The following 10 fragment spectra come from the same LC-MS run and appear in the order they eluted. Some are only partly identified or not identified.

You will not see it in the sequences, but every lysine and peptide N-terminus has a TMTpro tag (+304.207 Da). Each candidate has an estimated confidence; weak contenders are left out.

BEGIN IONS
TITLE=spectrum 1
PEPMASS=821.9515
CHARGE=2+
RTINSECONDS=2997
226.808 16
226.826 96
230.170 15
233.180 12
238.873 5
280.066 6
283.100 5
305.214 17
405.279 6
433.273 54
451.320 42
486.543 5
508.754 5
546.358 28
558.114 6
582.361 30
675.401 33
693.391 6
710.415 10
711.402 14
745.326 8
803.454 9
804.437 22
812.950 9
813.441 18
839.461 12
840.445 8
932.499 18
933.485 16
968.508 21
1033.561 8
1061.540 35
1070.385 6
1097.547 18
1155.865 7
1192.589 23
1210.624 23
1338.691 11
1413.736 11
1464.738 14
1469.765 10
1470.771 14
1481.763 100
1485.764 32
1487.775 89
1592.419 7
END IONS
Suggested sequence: QLEQ[Deamidated]EQMK (60%) / QLEQEQ[Deamidated]MK (35%)
The site of the modification is ambiguous.
Identified fragments (first sequence): 433.273 -> b1; 451.320 -> y1; 1061.540 -> b6; 675.401 -> b3; 582.361 -> y2; 546.358 -> b2; 1210.624 -> y7; 1192.589 -> b7; 804.437 -> b4; 968.508 -> y5; 813.441 -> prec-NH3(2+); 1097.547 -> y6; 305.214 -> cleaved tag; 933.485 -> b5; 839.461 -> y4; 710.415 -> y3; 812.950 -> prec-H2O(2+); 693.391 -> y3-NH3; 405.279 -> a1

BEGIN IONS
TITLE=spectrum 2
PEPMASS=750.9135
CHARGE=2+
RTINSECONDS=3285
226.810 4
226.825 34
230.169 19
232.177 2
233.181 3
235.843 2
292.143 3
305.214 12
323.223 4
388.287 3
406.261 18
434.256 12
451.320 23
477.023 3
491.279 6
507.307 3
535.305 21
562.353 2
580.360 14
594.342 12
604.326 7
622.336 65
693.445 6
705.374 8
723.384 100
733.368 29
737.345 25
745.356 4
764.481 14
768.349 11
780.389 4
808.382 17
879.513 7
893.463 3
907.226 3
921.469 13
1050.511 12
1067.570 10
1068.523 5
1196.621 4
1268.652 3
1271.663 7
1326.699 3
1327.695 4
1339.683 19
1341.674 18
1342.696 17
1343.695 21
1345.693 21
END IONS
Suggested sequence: EGMN[Deamidated]AIEK (99%)
Identified fragments: 737.345 -> b4; 451.320 -> y1; 406.261 -> a1; 808.382 -> b5; 764.481 -> y4; 580.360 -> y2; 921.469 -> b6; 1050.511 -> b7; 434.256 -> b1; 305.214 -> cleaved tag; 1067.570 -> y7; 879.513 -> y5; 491.279 -> b2; 693.445 -> y3; 780.389 -> a5; 562.353 -> y2-H2O

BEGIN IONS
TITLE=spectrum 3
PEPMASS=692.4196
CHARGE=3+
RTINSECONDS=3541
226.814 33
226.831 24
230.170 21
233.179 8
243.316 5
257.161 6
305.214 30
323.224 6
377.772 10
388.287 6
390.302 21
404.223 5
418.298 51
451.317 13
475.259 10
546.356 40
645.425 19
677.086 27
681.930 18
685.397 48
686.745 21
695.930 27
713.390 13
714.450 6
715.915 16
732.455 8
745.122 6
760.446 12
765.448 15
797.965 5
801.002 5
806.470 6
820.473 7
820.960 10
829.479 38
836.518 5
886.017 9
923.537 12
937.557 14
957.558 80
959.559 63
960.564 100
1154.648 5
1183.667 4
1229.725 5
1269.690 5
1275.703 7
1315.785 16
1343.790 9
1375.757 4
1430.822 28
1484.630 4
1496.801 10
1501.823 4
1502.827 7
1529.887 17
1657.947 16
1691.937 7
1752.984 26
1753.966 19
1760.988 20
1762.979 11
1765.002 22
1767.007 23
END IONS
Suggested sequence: IQVSPT[Formyl]KPLATQR (80%) / IQVS[Formyl]PTKPLATQR (5%) / another sequence or form (15%)
The site of the modification is ambiguous.
Identified fragments (first sequence): 418.298 -> b1; 685.397 -> y6; 546.356 -> b2; 829.479 -> y12(2+); 305.214 -> cleaved tag; 1430.822 -> y10; 695.930 -> b7(2+); 686.745 -> prec-NH3(3+); 390.302 -> a1; 645.425 -> b3; 1529.887 -> y11; 1657.947 -> y12; 715.915 -> y10(2+); 765.448 -> y11(2+); 820.960 -> y12-NH3(2+); 475.259 -> y4; 1343.790 -> y9; 732.455 -> b4; 820.473 -> y12-H2O(2+); 714.450 -> b4-H2O; 1229.725 -> y8-NH3; 836.518 -> b10(2+); 801.002 -> b9(2+); 404.223 -> y3

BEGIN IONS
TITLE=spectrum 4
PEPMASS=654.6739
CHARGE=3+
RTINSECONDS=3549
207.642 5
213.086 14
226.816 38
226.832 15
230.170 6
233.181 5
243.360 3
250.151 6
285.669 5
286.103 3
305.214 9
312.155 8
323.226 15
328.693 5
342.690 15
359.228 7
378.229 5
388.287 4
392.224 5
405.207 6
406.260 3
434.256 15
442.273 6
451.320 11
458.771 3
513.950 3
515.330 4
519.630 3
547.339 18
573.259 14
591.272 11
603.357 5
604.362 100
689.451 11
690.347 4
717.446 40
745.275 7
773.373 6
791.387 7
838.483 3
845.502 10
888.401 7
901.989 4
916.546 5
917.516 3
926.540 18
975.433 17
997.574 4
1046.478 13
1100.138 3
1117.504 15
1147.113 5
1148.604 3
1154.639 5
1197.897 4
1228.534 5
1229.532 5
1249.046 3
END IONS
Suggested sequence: ELGIQAASD[Dehydrated]TVGETER (65%) / ELGIQAAS[Dehydrated]DTVGETER (10%) / ELGIQAASDT[Dehydrated]VGETER (10%)
The site of the modification is ambiguous.
Identified fragments (first sequence): 604.362 -> b3; 717.446 -> b4; 547.339 -> b2; 975.433 -> y9; 434.256 -> b1; 1117.504 -> y11; 573.259 -> y5-H2O; 1046.478 -> y10; 591.272 -> y5; 689.451 -> a4; 845.502 -> b5; 305.214 -> cleaved tag; 791.387 -> y7; 888.401 -> y8; 405.207 -> y3; 773.373 -> y7-H2O; 1229.532 -> y12-NH3 iso1; 916.546 -> b6; 1228.534 -> y12-NH3; 690.347 -> y6; 406.260 -> a1; 286.103 -> internal SD[Dehydrated]T

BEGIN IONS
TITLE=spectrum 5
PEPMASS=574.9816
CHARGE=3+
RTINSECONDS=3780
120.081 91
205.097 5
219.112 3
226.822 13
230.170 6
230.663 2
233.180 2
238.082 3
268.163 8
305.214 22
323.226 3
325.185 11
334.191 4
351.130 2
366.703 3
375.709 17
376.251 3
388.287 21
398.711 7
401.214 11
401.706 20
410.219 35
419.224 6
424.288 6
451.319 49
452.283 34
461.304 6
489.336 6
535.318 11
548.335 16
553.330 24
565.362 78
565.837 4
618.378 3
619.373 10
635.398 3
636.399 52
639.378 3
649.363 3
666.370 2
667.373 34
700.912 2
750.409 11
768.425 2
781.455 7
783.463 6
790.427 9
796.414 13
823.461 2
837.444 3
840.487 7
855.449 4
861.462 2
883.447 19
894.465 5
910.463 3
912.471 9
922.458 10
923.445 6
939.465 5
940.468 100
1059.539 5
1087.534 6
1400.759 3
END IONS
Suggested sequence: FTNT[Formyl]SGFANK (65%) / FTNTS[Formyl]GFANK (25%)
The site of the modification is ambiguous.
Identified fragments (first sequence): 940.468 -> b6; 120.081 -> immonium F; 565.362 -> y2; 636.399 -> y3; 451.319 -> y1; 667.373 -> b3; 452.283 -> b1; 553.330 -> b2; 305.214 -> cleaved tag; 883.447 -> b5; 548.335 -> y2-NH3; 796.414 -> b4; 535.318 -> b2-H2O; 619.373 -> y3-NH3; 922.458 -> b6-H2O; 912.471 -> a6; 840.487 -> y5; 923.445 -> b6-NH3; 783.463 -> y4; 424.288 -> a1; 1087.534 -> b7; 1059.539 -> a7; 205.097 -> internal GF; 855.449 -> a5; 649.363 -> b3-H2O; 639.378 -> a3; 219.112 -> internal FA; 768.425 -> a4; 823.461 -> y5-NH3

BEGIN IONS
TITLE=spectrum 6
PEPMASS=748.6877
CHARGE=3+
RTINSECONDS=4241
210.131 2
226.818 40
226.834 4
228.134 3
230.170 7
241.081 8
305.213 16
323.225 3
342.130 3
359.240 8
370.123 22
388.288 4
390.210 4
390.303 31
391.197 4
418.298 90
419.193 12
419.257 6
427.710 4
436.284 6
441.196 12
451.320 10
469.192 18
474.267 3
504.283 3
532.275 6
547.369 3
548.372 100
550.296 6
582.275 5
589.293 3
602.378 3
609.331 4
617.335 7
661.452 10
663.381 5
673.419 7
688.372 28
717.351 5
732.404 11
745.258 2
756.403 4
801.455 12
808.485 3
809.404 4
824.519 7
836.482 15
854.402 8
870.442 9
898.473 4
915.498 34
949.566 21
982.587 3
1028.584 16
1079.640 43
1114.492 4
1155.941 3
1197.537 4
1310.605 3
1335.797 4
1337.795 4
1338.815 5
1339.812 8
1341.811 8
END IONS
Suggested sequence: NW[Trp->Kynurenin]FNLM[Oxidation]MEHQDDLAR (40%) / another sequence or form (60%)
Identified fragments: 305.213 -> cleaved tag; 419.193 -> y7-NH3(2+); 870.442 -> b4; 854.402 -> y7; 359.240 -> y3; 419.257 -> b1; 717.351 -> y6; 1114.492 -> y9; 756.403 -> b3; 609.331 -> b2; 1197.537 -> y10-CH4SO; 427.710 -> y7(2+); 589.293 -> y5; 474.267 -> y4; 1310.605 -> y11-CH4SO

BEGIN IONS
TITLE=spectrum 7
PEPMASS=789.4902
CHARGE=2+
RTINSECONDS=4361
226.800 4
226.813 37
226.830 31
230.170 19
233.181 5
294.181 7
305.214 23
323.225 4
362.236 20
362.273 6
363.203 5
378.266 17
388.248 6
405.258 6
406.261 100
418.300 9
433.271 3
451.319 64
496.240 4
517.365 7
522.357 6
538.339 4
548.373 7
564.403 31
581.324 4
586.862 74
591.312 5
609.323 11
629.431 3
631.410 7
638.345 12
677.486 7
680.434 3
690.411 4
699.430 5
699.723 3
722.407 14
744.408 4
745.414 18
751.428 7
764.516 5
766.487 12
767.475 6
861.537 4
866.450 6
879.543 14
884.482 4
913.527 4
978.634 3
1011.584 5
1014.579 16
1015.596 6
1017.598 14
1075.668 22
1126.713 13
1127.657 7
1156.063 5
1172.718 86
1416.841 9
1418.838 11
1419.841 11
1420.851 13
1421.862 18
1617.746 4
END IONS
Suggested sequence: TPPVS[Formyl]SLIK (85%) / another sequence or form (15%)
Identified fragments: 406.261 -> b1; 1172.718 -> y8; 586.862 -> y8(2+); 451.319 -> y1; 564.403 -> y2; 305.214 -> cleaved tag; 1075.668 -> y7; 378.266 -> a1; 1014.579 -> b7; 879.543 -> y5; 609.323 -> internal PPVS[Formyl]SL; 294.181 -> internal PPV; 1127.657 -> b8; 677.486 -> y3; 764.516 -> y4; 699.430 -> b4; 496.240 -> internal PPVS[Formyl]S; 861.537 -> y5-H2O; 538.339 -> y7(2+)

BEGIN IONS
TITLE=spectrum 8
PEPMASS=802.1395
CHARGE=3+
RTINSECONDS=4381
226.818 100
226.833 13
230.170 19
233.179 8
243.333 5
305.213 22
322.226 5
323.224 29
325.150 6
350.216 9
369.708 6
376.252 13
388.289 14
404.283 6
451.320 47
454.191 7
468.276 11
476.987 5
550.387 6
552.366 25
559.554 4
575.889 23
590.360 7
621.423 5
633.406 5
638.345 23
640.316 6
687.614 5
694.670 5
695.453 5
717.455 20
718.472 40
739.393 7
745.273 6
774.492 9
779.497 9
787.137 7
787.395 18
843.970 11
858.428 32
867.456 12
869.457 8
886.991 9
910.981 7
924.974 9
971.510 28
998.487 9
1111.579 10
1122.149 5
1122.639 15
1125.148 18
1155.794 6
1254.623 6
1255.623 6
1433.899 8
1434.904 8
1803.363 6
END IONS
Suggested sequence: YS[Formyl]GFALPADKPAVK (85%) / another sequence or form (15%)
Identified fragments: 451.320 -> y1; 718.472 -> y4; 858.428 -> b5; 971.510 -> b6; 575.889 -> y5(2+); 305.213 -> cleaved tag; 717.455 -> y8(2+); 787.395 -> b4; 468.276 -> b1; 843.970 -> b10(2+); 1434.904 -> y8 iso1; 1433.899 -> y8; 550.387 -> y2; 1255.623 -> b9 iso1; 1254.623 -> b9; 640.316 -> b3; 633.406 -> y6(2+); 621.423 -> y3

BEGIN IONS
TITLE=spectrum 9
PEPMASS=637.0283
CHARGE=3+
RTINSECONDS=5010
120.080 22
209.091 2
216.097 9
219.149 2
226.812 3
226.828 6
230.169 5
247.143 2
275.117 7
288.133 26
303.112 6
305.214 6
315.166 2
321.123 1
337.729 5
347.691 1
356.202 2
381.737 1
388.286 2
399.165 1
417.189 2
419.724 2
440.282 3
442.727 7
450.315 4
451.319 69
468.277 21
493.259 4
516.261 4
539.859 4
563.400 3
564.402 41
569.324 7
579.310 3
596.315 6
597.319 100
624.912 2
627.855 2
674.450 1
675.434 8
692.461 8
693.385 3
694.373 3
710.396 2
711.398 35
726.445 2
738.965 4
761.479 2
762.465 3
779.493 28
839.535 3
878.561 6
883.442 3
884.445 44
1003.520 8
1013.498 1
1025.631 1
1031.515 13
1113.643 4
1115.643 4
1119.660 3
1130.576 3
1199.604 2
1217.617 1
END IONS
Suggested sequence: YEPW[Trp->Kynurenin]FVSQIK (90%)
Identified fragments: 597.319 -> b2; 451.319 -> y1; 884.445 -> b4; 564.402 -> y2; 779.493 -> y4; 288.133 -> internal PW[Trp->Kynurenin]; 120.080 -> immonium F; 468.277 -> b1; 1031.515 -> b5; 216.097 -> internal SQ; 692.461 -> y3; 1003.520 -> a5; 675.434 -> y3-NH3; 569.324 -> a2; 305.214 -> cleaved tag; 878.561 -> y5; 440.282 -> a1; 694.373 -> b3; 1130.576 -> b6; 579.310 -> b2-H2O; 762.465 -> y4-NH3; 219.149 -> internal FV-CO; 247.143 -> internal FV; 761.479 -> y4-H2O; 315.166 -> internal VSQ; 1199.604 -> b7-H2O; 1217.617 -> b7; 1013.498 -> b5-H2O; 674.450 -> y3-H2O; 381.737 -> y4-NH3(2+); 1025.631 -> y6

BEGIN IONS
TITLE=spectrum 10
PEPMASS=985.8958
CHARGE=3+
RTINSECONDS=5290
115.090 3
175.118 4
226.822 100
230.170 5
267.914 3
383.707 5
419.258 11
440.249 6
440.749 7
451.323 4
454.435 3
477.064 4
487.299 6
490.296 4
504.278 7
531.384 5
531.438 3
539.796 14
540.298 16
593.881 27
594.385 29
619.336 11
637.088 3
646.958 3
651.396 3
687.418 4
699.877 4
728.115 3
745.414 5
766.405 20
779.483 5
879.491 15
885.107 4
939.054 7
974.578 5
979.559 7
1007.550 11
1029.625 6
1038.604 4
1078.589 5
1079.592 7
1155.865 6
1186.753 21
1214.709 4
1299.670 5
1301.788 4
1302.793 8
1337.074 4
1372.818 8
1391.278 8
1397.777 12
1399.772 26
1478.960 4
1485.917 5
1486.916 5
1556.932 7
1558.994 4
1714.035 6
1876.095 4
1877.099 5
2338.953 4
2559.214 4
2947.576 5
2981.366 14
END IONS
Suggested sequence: NAEFLQAYGVAIADGPLKGLAAR isolated at M+2 (99%)
Identified fragments: 594.385 -> y9(2+) iso1; 593.881 -> y9(2+); 1186.753 -> y9; 766.405 -> b4; 879.491 -> b5; 419.258 -> b1; 619.336 -> b3; 1007.550 -> b6; 1372.818 -> y11; 1302.793 -> y10 iso1; 1556.932 -> y13; 979.559 -> prec-NH3(3+); 1079.592 -> b7 iso1; 487.299 -> y5; 1877.099 -> y16 iso1; 1486.916 -> y12 iso1; 1078.589 -> b7; 1485.917 -> y12; 175.118 -> y1; 490.296 -> b2; 1301.788 -> y10; 1876.095 -> y16; 651.396 -> y10(2+)

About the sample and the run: Peptides were generated by digestion with trypsin. The peptides were measured on Orbitrap Fusion Lumos.